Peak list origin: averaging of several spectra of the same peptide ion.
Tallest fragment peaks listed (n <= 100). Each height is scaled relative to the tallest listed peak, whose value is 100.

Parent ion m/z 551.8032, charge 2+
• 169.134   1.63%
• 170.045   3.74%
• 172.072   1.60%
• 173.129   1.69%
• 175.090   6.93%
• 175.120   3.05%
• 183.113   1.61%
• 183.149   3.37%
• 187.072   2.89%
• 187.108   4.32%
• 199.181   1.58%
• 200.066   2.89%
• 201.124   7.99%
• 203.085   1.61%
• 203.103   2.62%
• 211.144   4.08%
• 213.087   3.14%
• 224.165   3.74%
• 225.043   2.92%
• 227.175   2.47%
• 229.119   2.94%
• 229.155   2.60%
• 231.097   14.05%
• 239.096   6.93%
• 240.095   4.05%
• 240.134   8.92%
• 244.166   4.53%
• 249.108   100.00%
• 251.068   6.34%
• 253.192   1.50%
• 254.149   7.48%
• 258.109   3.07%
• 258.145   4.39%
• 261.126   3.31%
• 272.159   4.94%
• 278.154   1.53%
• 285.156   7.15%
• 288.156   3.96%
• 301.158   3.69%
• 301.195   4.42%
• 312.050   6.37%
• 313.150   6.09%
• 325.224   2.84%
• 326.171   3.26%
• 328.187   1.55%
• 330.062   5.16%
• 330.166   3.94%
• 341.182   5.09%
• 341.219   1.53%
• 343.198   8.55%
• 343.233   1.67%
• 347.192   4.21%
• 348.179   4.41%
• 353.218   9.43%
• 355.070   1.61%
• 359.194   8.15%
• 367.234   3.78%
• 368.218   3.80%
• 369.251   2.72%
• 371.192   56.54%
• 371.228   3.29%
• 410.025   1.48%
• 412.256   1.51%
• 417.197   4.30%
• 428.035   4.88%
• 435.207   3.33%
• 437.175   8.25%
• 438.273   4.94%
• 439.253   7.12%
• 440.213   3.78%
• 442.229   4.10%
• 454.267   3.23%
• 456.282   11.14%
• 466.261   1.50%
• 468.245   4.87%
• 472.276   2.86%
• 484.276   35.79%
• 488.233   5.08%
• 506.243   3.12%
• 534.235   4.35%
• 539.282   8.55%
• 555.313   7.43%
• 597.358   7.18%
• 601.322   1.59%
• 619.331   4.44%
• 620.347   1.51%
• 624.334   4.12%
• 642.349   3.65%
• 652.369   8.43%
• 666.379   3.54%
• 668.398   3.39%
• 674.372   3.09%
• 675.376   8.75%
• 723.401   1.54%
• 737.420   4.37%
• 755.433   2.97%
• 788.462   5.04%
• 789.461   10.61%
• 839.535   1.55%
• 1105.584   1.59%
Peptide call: ALDAIIASVTE, probability 99%
Molecular formula: C48H83N11O18 | Monoisotopic mass: 1101.5918 Da | From protein: DNA-binding protein HU-beta (hupB, P0ACF4) | Protein positions: 24-34 | Organism: Escherichia coli
Matched peaks:
- 173.129: int. VT-CO
- 183.113: int. VT-H2O
- 187.072: int. DA
- 187.108: int. SV
- 199.181: int. II-CO
- 201.124: int. VT
- 227.175: int. II
- 229.119: int. LD
- 231.097: y2-H2O
- 240.134: int. ASV-H2O
- 249.108: y2
- 258.145: int. ASV
- 272.159: a3
- 288.156: int. SVT
- 330.166: y3-H2O
- 343.198: a4
- 348.179: y3
- 359.194: int. ASVT
- 369.251: int. AIIA
- 371.192: b4
- 371.228: int. IASV
- 417.197: y4-H2O
- 435.207: y4
- 456.282: a5
- 466.261: b5-H2O
- 484.276: b5
- 488.233: y5-H2O
- 506.243: y5
- 597.358: b6
- 601.322: y6-H2O
- 619.331: y6
- 668.398: b7
- 737.420: b8-H2O
- 755.433: b8

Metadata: Organism: Escherichia coli. Fragmentation technique: HCD.